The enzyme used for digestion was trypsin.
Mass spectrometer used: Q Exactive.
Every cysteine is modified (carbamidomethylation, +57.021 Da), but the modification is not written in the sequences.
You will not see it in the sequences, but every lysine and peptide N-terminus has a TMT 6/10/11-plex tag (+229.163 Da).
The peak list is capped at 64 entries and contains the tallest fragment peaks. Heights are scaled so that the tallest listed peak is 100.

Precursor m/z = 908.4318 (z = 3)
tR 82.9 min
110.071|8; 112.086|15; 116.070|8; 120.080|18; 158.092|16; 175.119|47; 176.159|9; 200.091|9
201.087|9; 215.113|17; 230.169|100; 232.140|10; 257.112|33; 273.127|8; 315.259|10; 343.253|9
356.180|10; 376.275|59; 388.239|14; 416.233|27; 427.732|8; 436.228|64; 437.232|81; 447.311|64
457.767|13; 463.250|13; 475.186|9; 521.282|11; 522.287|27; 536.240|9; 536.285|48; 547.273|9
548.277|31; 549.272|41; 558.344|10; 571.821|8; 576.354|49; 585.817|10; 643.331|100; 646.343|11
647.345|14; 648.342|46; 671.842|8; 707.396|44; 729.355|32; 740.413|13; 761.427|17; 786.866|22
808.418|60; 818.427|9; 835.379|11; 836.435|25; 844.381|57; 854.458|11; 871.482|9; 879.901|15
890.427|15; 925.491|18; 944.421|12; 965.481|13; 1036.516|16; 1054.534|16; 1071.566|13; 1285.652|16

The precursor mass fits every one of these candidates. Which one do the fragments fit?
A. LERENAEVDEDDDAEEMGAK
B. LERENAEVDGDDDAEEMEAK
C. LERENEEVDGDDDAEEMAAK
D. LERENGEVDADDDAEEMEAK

B
b and y ions that find a matching peak: 9 for A, 20 for B, 5 for C and 15 for D.

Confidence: secure
Peak assignments: 112.086 [Imm-R-NH3] | 201.087 [internal AE] | 230.169 [whole tag] | 315.259 [a1] | 343.253 [b1] | 376.275 [y1] | 427.732 [b5-NH3++] | 447.311 [y2] | 463.250 [b6-NH3++] | 536.285 [b7++] | 558.344 [y3-H2O] | 576.354 [y3] | 585.817 [b8++] | 643.331 [b9++] | 671.842 [b10++] | 707.396 [y4] | 729.355 [b11++] | 740.413 [b4-NH3] | 786.866 [b12++] | 818.427 [y5-H2O] | 835.379 [b13-H2O++] | 836.435 [y5] | 844.381 [b13++] | 854.458 [b5-NH3] | 871.482 [b5] | 879.901 [b14++] | 925.491 [b6-NH3] | 944.421 [b15++] | 965.481 [y6] | 1036.516 [y7] | 1054.534 [b7-NH3] | 1071.566 [b7] | 1285.652 [b9]